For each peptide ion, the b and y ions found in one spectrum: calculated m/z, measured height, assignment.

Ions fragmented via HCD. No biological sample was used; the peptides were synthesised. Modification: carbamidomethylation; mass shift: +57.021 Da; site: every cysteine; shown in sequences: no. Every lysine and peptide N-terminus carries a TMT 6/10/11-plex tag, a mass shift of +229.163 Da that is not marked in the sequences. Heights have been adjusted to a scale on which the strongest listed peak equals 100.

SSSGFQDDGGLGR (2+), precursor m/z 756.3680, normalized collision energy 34
1337.617 4 b12
1280.596 2 b11
1195.534 5 y12
1167.512 9 b10
1110.490 2 b9
1108.502 4 y11
1053.469 34 b8
1021.470 4 y10
964.448 2 y9
938.442 24 b7
823.415 9 b6
817.380 2 y8
695.356 11 b5
689.321 4 y7
574.294 43 y6
548.288 9 b4
491.266 7 b3
459.267 100 y5
404.234 9 b2
402.246 2 y4
345.224 2 y3
317.202 13 b1
232.140 4 y2
175.119 16 y1

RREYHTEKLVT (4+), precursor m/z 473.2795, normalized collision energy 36
818.518 2 y5
689.476 3 y4
601.317 12 b7 2+
591.018 16 b10 3+
557.995 66 b9 3+
536.796 3 b6 2+
520.300 100 b8 3+
486.272 16 b5 2+
417.743 5 b4 2+
401.214 67 b7 3+
386.271 2 b1
358.200 3 b6 3+
336.211 3 b3 2+
324.517 6 b5 3+
271.690 9 b2 2+
219.134 6 y2
120.066 13 y1
110.071 3 Imm-H

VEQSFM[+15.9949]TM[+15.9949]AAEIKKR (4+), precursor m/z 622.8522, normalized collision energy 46
820.440 22 b5
673.372 89 b4
637.421 26 y7 2+
601.903 17 y6 2+
586.340 86 b3
566.384 5 y5 2+
532.377 3 y2
501.863 13 y4 2+
474.295 5 y8 3+
458.281 100 b2
445.321 4 y3 2+
425.283 3 y7 3+
401.604 4 y6 3+
377.925 3 y5 3+
334.911 8 y4 3+
329.239 58 b1
175.119 55 y1

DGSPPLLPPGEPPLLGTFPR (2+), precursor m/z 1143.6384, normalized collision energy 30
1942.080 1 y19
1798.026 6 y17
1700.973 3 y16
1490.837 5 y14
1377.753 71 y13
1289.694 8 b11
1280.700 6 y12
1183.647 3 y11
1126.625 1 y10
1006.577 3 b8
997.583 30 y9
909.524 100 b7
900.530 2 y8
899.517 33 y17 2+
796.440 32 b6
690.393 2 y6
689.380 12 y13 2+
683.356 1 b5
586.303 3 b4
577.309 3 y5
489.251 44 b3
419.240 1 y3
402.219 5 b2
345.197 10 b1
272.172 3 y2

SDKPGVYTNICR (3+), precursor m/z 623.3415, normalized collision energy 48
1079.530 27 y9
982.477 9 y8
826.388 13 y6
789.487 3 b3
718.898 6 y10 2+
710.895 11 b9 2+
663.324 12 y5
653.874 7 b8 2+
603.350 23 b7 2+
562.277 9 y4
521.818 44 b6 2+
472.284 41 b5 2+
448.234 9 y3
443.774 4 b4 2+
432.229 100 b2
395.247 20 b3 2+
335.150 9 y2
317.202 16 b1
175.119 54 y1

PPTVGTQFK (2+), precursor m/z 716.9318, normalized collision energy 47
1106.641 12 y8
1009.588 6 y7
910.520 9 b7
908.540 12 y6
809.472 35 y5
782.461 9 b6
752.450 11 y4
681.413 18 b5
651.403 21 y3
624.392 23 b4
525.323 59 b3
523.344 64 y2
424.276 7 b2
376.276 100 y1
327.223 25 b1

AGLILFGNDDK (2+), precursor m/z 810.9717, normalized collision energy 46
1037.547 3 y7
924.462 5 y6
844.549 2 b6
777.394 7 y5
720.373 2 y4
697.481 13 b5
606.330 4 y3
584.397 43 b4
491.303 16 y2
471.313 100 b3
376.276 39 y1
358.229 79 b2
301.207 27 b1

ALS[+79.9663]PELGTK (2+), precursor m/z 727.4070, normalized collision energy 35
873.524 100 y6
807.385 5 b5
776.472 8 y5
647.429 37 y4
534.345 45 y3
477.323 14 y2
414.291 48 b2
376.276 47 y1
301.207 69 b1

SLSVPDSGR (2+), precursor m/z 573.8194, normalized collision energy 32
972.520 3 b8
915.498 2 b7
830.437 5 y8
828.466 46 b6
717.353 6 y7
630.321 2 y6
616.387 31 b4
531.252 9 y5
517.318 16 b3
430.286 7 b2
319.172 100 y3
317.202 9 b1
232.140 2 y2
175.119 10 y1

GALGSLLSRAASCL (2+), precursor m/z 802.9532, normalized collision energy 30
1318.715 25 y13
1247.678 49 y12
1155.705 4 b10
1134.594 88 y11
1084.668 5 b9
1077.572 22 y10
990.540 22 y9
928.567 19 b8
877.456 29 y8
841.534 53 b7
764.372 32 y7
737.406 100 b13 2+
728.450 52 b6
677.340 11 y6
657.391 44 b12 2+
615.366 36 b5
613.875 48 b11 2+
578.356 27 b10 2+
542.837 78 b9 2+
528.334 29 b4
521.239 10 y5
471.313 92 b3
450.202 8 y4
379.165 33 y3
358.229 90 b2
292.133 56 y2
287.192 41 b1

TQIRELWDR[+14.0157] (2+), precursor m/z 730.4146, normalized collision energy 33
1271.695 56 b8
1156.668 1 b7
857.504 3 b5
732.367 3 y5
728.462 3 b4
636.351 29 b8 2+
603.325 5 y4
572.361 2 b3
565.309 1 y8 2+
459.276 3 b2
331.218 3 b1
304.162 2 y2
189.135 100 y1

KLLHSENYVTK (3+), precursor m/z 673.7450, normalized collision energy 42
1206.632 8 y8
1069.573 23 y7
982.541 15 y6
950.655 7 b4
853.498 19 y5
813.596 27 b3
739.455 24 y4
722.422 25 b8 2+
700.512 31 b2
640.890 74 b7 2+
587.428 43 b1
583.869 37 b6 2+
576.392 53 y3
519.347 34 b5 2+
477.323 100 y2
475.831 69 b4 2+
407.302 65 b3 2+
376.276 64 y1
350.760 59 b2 2+
294.218 32 b1 2+